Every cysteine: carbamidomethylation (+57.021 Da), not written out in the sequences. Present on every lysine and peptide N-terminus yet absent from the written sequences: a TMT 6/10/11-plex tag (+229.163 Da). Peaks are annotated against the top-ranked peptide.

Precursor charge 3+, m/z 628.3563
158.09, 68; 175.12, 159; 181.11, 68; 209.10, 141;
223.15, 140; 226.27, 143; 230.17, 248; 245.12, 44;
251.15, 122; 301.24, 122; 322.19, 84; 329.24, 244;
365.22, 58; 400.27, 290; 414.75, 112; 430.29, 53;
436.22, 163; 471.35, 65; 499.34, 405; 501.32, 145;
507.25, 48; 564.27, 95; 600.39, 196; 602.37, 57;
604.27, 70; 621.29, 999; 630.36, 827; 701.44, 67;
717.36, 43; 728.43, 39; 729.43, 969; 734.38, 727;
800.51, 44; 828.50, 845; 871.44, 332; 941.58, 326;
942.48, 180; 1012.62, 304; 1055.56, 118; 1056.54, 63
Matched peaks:
y1 175.12
y5 507.25
y6 564.27
y7 621.29
y8 734.38
y9 871.44
y9(2+) 436.22
y10 942.48
y11 1055.56
b1 329.24
b2 430.29
b3 501.32
b4 630.36
b5 729.43
b6 828.50
b7 941.58
b8 1012.62
y1-17 158.09
y2-17 245.12
y7-17 604.27
y8-17 717.36
a1 301.24
a4 602.37
a5 701.44
a6 800.51
internal AH-28 181.11
internal AH 209.10
internal HL-28 223.15
internal HL 251.15
internal LAH 322.19
intact tag 230.17
Sequence: VTAEVVLAHLGGGSTSR, 99%
PTMs: only the fixed ones
Molecular formula: C78[13C]4H140N23[15N]O26
Theoretical neutral mass: 1882.0475 Da
Precursor mass error: -0.2 ppm
Cleavages seen: 13 of 16
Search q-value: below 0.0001
Protein match: Dolichyl-diphosphooligosaccharide--protein glycosyltransferase subunit 1 (RPN1, P04843)
Protein positions: 49-65
Protein's organism: Homo sapiens
Neutral mass: 1882.047 Da

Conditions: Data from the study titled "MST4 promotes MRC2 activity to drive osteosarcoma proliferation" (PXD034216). The origin of the sample is Homo sapiens. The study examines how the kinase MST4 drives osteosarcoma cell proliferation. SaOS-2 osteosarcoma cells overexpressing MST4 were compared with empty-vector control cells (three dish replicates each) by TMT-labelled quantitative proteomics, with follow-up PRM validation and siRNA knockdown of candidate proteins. Sample conditions: strain: SaOS-2; material: osteosarcoma cells; tmt mix: MST4 overexpression and empty vector control, three replicates each. Proteins were subjected to digestion with trypsin. The mass spectrometer used was Orbitrap Fusion, with HCD as the fragmentation method.